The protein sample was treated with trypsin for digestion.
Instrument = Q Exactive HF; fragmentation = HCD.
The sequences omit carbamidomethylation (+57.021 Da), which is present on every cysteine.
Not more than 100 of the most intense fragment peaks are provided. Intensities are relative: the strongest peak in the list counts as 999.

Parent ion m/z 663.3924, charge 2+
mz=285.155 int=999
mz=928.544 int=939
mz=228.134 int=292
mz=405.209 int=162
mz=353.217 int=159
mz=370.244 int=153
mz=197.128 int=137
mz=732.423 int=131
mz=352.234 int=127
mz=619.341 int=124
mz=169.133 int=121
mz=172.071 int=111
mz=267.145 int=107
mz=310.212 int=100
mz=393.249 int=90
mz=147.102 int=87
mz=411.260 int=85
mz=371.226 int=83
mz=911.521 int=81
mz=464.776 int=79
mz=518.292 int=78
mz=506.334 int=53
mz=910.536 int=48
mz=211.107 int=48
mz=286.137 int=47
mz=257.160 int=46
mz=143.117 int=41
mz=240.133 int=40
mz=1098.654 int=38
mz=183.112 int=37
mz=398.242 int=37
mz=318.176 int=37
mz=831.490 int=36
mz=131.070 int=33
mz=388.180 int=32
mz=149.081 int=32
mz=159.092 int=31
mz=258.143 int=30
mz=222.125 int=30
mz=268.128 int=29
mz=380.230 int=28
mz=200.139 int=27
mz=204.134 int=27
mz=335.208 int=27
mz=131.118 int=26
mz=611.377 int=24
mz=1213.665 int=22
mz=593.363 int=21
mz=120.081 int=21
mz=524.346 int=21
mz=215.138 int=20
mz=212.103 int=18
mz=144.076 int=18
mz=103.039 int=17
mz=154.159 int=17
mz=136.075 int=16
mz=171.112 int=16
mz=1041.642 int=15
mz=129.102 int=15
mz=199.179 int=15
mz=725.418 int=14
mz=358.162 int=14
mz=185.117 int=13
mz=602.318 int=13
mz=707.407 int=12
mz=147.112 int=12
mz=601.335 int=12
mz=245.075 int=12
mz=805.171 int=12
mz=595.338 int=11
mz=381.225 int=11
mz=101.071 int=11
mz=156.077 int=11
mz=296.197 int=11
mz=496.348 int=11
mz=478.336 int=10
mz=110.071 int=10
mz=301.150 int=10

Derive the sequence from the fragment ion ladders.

Given a precursor m/z of 663.3924 and a charge of 2+, the neutral mass equals 1324.770 Da.

y ions in order from the C-terminus, measured from water plus a proton (19.018):
y1 147.112: +128.094 = K
y2 204.134: +57.022 = G
y3 318.176: +114.042 = N
y4 405.209: +87.033 = S
y5 518.292: +113.083 = L/I
y6 619.341: +101.049 = T
y7 732.423: +113.082 = L/I
y8 831.490: +99.067 = V
y9 928.544: +97.054 = P
y11 1098.654: +170.110 = a mass that would fit A + V, or G + L/I
From the final y ion to the whole peptide (MH+): 227.12 = a mass that would fit A + R, or L/I + N, or Q + V

b series, reading in from the N-terminus, initial value a proton (1.007):
b2 228.134: +227.127 = a mass that would fit A + R, or L/I + N, or Q + V
b3 285.155: +57.021 = G
b4 398.242: +113.087 = L/I

Together the steps give [227.127]GLPVLTLSNGK, with each open stretch written as its mass. L is written for L/I.

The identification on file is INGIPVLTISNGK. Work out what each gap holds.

IN accounts for the 227.127 gap (calc. 227.127).
The whole peptide comes to 1324.771 Da, against 1324.770 measured.

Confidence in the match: 99%
What each peak is: 129.102 [y1-H2O], 143.117 [int. GI-CO], 144.076 [int. NG-CO], 147.112 [y1], 169.133 [int. PV-CO], 171.112 [int. GI], 172.071 [int. NG], 197.128 [int. PV], 200.139 [a2], 204.134 [y2], 211.107 [b2-NH3], 215.138 [int. LT], 228.134 [b2], 257.160 [a3], 267.145 [b3-H2O], 268.128 [b3-NH3], 285.155 [b3], 301.150 [y3-NH3], 310.212 [int. IPV], 318.176 [y3], 370.244 [a4], 380.230 [b4-H2O], 388.180 [y4-NH3], 398.242 [b4], 405.209 [y4], 411.260 [int. PVLT], 464.776 [y9^2], 518.292 [y5], 524.346 [int. PVLTI], 601.335 [y6-H2O], 602.318 [y6-NH3], 611.377 [int. PVLTIS], 619.341 [y6], 732.423 [y7], 831.490 [y8], 910.536 [y9-H2O], 911.521 [y9-NH3], 928.544 [y9], 1098.654 [y11]